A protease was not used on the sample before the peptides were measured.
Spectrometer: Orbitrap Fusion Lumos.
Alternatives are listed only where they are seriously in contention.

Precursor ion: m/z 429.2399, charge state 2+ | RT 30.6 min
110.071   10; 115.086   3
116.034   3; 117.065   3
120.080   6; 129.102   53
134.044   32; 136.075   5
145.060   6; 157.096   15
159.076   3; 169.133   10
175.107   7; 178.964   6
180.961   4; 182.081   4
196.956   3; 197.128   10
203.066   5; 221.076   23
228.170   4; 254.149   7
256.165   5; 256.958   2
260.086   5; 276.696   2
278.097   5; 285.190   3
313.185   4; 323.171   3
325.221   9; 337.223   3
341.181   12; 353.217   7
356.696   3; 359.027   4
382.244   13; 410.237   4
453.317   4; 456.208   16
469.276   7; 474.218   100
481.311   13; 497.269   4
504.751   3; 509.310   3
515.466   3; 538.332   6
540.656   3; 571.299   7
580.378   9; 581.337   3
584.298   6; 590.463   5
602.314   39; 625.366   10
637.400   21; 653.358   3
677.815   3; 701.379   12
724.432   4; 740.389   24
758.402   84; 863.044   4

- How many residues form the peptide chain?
  9 residues.

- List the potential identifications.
    VGVKPVGSD [high, 99%]

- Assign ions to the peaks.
  116.034 y1-H2O, 117.065 int. GS-CO, 129.102 a2, 134.044 y1, 145.060 int. GS, 157.096 b2, 169.133 int. PV-CO, 197.128 int. PV, 203.066 y2-H2O, 221.076 y2, 228.170 a3, 254.149 int. PVG, 256.165 b3, 260.086 y3-H2O, 278.097 y3, 285.190 int. GVK, 325.221 int. VKP, 341.181 int. PVGS, 382.244 int. GVKP, 453.317 a5, 456.208 y5-H2O, 474.218 y5, 481.311 b5, 580.378 b6, 584.298 y6-H2O, 602.314 y6, 637.400 b7, 701.379 y7, 724.432 b8, 740.389 y8-H2O, 758.402 y8

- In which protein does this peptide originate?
  Thioredoxin-like protein 1 (TXNL1, O43396, Homo sapiens), residues 2 to 10.

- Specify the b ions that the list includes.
  b2, b3, b5, b6, b7 and b8.

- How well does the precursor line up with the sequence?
  The theoretical m/z is 429.2400, which gives an error of -0.2 ppm.

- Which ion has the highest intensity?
  m/z 474.218: y5, the last 5 residues (PVGSD), charge 1+.